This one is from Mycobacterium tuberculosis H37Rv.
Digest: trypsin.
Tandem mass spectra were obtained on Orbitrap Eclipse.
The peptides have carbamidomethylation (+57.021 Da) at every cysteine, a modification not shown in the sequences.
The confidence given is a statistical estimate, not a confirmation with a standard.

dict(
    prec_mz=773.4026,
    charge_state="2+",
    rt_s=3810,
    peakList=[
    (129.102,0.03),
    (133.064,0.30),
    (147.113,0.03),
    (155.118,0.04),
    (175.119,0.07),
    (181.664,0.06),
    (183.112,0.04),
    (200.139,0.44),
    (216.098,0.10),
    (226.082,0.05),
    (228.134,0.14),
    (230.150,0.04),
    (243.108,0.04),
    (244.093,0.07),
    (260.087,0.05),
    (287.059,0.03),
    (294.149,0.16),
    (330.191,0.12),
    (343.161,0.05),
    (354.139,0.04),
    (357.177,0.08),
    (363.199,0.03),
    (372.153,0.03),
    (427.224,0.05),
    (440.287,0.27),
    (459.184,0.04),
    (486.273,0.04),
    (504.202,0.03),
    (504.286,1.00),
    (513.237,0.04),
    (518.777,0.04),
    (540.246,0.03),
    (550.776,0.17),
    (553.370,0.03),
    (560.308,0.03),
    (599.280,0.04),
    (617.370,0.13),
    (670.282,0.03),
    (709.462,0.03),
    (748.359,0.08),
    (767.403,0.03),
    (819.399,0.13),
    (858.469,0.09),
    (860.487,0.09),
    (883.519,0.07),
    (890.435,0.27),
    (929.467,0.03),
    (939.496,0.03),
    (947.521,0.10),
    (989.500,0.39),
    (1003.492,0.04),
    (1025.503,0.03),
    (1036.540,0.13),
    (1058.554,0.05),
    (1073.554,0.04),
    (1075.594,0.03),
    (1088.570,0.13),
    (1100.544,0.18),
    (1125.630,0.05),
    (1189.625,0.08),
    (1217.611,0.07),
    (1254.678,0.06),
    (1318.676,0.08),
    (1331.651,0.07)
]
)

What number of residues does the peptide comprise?
The peptide has 14 residues.

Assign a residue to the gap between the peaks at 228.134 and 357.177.
That is a gap of 129.043, so it matches glutamate (E) (residue mass 129.043).

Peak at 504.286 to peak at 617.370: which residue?
A gap of 113.084 fits leucine or isoleucine (L/I), residue mass 113.084.

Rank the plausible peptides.
NIENQSSGVIPIM(+15.99)K (0.99)

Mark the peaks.
129.102: y1-H2O+, 147.113: y1+, 200.139: a2+, 228.134: b2+, 230.150: y2-CH4SO+, 294.149: y2+, 354.139: internal ENQ-H2O, 357.177: b3+, 372.153: internal ENQ, 440.287: y4-CH4SO+, 459.184: internal ENQS, 486.273: y4-H2O+, 504.286: y4+, 553.370: y5-CH4SO+, 599.280: b5+, 617.370: y5+, 709.462: y7-CH4SO+, 860.487: y8+, 947.521: y9+, 1058.554: y10-NH3+, 1125.630: y11-CH4SO+, 1189.625: y11+, 1254.678: y12-CH4SO+, 1318.676: y12+

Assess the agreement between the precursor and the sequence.
The theoretical m/z is 773.4007, which gives an error of +2.5 ppm.